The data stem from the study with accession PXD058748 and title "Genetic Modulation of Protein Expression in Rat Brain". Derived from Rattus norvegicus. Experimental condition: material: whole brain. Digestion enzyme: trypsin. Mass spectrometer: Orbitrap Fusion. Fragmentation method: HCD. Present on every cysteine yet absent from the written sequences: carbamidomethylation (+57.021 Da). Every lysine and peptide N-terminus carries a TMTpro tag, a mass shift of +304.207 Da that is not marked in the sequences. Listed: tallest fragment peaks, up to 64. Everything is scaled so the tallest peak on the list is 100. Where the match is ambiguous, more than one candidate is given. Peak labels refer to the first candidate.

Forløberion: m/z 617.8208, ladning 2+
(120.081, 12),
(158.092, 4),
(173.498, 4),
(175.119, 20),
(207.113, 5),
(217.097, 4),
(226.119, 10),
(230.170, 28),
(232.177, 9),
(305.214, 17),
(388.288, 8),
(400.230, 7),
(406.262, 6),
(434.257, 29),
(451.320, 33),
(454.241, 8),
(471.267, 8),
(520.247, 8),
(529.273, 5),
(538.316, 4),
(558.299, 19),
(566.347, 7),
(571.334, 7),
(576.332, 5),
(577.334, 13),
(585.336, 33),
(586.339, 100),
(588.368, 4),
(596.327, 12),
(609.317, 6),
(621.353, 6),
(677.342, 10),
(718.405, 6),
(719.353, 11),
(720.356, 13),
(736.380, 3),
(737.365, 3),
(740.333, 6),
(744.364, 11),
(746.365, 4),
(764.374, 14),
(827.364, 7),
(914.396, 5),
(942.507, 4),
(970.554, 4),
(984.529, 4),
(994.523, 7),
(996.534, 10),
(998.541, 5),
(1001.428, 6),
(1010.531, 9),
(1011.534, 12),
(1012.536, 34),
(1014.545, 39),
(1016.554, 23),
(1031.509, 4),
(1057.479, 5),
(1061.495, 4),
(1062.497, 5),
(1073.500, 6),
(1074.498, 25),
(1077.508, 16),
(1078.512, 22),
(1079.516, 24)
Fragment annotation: y1 at 175.119, y5 at 558.299, whole tag at 305.214, b5 at 764.374, y7 at 744.364, b4 at 677.342, y4 at 471.267, y4-NH3 at 454.241, y1-NH3 at 158.092, b5-H2O at 746.365, a5 at 736.380
Suggested sequence: GEGESPQAR
ID confidence: strong
PTMs: only the fixed ones
Theoretical neutral mass: 1233.6274 Da
Explained intensity: 15%
Cleavages seen: 4 of 8
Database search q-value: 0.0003
Protein match: Vinculin (Vcl, P85972)
Position in protein: 562-570
Stretches of unproven order: G1-E2, G3-E4, P6-A8